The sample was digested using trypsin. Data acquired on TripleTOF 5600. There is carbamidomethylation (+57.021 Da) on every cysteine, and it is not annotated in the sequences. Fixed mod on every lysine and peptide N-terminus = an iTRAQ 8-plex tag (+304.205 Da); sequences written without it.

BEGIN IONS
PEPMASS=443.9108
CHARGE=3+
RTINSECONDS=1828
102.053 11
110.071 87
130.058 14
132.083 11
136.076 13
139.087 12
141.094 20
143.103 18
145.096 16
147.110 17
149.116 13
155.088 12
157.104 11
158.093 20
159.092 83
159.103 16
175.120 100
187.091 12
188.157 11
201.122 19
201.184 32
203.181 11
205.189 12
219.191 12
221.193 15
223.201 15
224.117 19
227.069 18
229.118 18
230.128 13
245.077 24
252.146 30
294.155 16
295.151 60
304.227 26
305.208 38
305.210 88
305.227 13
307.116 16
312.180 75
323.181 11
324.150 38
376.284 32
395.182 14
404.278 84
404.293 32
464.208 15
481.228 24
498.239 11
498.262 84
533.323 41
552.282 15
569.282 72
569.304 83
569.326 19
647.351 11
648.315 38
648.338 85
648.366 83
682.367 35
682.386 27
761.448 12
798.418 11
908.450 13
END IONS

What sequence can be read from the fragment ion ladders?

From precursor m/z 443.9108 and charge 3+, the neutral mass comes to 1328.711 Da.

With water plus a proton (19.018) as the starting point, the y ladder from the C-terminus reads:
y1 175.120: +156.102 = R
y2 312.180: +137.060 = H
y3 498.262: +186.082 = W
y4 569.304: +71.042 = A
y5 682.386: +113.082 = L/I
Gap between the last y ion and the whole peptide (MH+): 647.33 = an unread stretch

b series, N-terminal end first, starting from the mass of a proton (1.007):
b1 404.278: +403.271 = V with the terminal +304.21
b2 533.323: +129.045 = E
b3 648.338: +115.015 = D

Answer: the peptide is VEDLAWHR, with calculated mass 1328.714 Da. These steps cannot tell L from I.

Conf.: high
What each peak is: 110.071 Imm-H, 158.093 y1-NH3+, 159.092 Imm-W, 175.120 y1+, 227.069 ED-H2O internal, 229.118 DL internal, 245.077 ED internal, 295.151 y2-NH3+, 312.180 y2+, 324.150 WH internal, 376.284 a1+, 395.182 AWH internal, 404.278 b1+, 481.228 y3-NH3+, 498.262 y3+, 533.323 b2+, 552.282 y4-NH3+, 569.304 y4+, 648.338 b3+, 682.386 y5+, 761.448 b4+, 908.450 y7-H2O+